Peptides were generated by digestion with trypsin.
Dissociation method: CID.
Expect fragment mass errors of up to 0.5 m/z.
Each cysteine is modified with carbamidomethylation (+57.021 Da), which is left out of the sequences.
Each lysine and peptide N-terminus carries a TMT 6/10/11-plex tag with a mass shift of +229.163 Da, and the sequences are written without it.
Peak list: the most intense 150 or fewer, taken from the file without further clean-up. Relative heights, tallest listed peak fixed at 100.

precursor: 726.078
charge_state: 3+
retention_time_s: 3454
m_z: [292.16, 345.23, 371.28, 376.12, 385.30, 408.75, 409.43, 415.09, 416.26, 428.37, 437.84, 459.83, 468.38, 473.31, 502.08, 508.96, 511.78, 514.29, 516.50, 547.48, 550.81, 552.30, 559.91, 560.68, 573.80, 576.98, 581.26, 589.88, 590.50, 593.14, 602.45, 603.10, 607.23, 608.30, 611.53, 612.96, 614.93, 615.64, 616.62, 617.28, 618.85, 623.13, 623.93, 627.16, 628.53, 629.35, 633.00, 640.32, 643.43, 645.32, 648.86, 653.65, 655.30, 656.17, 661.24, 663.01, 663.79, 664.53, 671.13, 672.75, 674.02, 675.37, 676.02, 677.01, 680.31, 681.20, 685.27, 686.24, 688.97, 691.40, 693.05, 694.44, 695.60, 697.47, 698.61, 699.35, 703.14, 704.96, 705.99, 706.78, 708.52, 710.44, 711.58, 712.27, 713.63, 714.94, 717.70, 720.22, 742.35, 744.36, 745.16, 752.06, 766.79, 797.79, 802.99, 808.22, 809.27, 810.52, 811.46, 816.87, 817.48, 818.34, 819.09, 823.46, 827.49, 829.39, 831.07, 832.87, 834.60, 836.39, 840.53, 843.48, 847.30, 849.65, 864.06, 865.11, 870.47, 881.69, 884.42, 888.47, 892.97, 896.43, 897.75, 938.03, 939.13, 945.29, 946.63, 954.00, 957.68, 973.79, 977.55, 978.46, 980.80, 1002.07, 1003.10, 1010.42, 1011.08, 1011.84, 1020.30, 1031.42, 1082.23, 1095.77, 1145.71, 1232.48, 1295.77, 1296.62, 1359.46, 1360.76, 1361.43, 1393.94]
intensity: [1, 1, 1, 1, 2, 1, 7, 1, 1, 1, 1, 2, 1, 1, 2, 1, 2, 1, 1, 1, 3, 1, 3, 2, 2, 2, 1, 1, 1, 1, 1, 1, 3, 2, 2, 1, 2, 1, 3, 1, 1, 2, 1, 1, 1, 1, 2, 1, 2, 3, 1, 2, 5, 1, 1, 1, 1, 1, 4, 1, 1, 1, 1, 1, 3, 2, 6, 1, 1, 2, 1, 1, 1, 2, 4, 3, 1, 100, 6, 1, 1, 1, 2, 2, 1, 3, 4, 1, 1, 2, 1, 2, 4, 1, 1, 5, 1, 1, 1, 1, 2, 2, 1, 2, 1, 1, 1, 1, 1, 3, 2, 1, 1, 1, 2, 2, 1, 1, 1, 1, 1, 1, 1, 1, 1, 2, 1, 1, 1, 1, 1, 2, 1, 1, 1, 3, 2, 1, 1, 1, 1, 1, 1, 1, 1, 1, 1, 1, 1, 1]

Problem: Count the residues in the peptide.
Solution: The peptide has 14 residues.

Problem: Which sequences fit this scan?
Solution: DKDTLSIHYLM(+15.99)LPR
Chance of being right: 99%

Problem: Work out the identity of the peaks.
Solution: b3++ (409.43); b4++ (459.83); b6++ (559.91); y13+++ (611.53); b7++ (616.62); y5 (645.32); y11++ (680.31)

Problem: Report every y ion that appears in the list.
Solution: y5, y11 and y13.

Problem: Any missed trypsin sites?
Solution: 1; cleavage was missed after K2.